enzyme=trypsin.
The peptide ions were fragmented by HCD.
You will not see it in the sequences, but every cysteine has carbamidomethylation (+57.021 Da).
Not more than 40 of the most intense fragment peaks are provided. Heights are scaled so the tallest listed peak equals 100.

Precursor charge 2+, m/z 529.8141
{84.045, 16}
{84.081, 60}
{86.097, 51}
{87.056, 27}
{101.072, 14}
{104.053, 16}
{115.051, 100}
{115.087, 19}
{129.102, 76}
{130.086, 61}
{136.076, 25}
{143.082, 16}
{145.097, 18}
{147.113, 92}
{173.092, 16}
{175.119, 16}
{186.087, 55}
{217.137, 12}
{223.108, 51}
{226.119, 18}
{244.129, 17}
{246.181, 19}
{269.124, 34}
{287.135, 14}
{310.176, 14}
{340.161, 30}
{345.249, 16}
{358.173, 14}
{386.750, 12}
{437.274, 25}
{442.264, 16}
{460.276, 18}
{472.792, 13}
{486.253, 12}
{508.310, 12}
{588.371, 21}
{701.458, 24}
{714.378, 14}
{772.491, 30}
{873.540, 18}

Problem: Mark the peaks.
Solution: 84.081 immonium K-NH3 | 86.097 immonium L/I | 87.056 a1 | 115.051 b1 | 129.102 y1-H2O | 130.086 y1-NH3 | 145.097 internal AT-CO | 147.113 y1 | 173.092 internal AT | 186.087 b2 | 244.129 internal KD | 246.181 y2 | 269.124 b3-H2O | 287.135 b3 | 340.161 b4-H2O | 345.249 y3 | 358.173 b4 | 386.750 y7++ | 437.274 y8++ | 442.264 y4-H2O | 460.276 y4 | 472.792 y9++ | 588.371 y5 | 701.458 y6 | 714.378 b7 | 772.491 y7 | 873.540 y8

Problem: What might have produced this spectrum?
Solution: [Carbamyl]-AATALKDVVK, near certain, 99%

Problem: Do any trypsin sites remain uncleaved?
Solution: 1 missed: after K6.

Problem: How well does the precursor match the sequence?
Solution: Calc. m/z 529.8139, error +0.5 ppm.

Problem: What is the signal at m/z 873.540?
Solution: The peak at m/z 873.540 is the ion y8, which here means the last 8 residues (TALKDVVK), charge 1+.

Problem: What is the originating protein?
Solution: Protein disulfide-isomerase A6 (PDIA6, Q15084), residues 68 to 77.